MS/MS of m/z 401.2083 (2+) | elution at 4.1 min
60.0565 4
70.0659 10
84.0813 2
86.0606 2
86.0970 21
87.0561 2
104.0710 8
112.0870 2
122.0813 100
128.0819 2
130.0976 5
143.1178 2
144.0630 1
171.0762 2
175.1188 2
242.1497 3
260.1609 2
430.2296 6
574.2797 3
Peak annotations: 260.1609 (y2 +P(ox)K) | 430.2296 (y4 +P(ox)G) | 574.2797 (y6 +GS) | 242.1497 (y2-H2O) | 87.0561 (a2) | 70.0659 (imm(P)) | 84.0813 (imm(K-NH3)) | 86.0970 (imm(L/I))
Proposed peptides:
#1 GGLGSP(ox)GP(ox)K (uncertain)

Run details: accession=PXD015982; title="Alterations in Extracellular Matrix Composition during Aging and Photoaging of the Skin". The sample was prepared from Homo sapiens. Conditions of this sample: material: skin, hip; extract: insoluble ECM fraction (CNBr digest). enzyme=trypsin. The data come from LTQ Orbitrap Velos.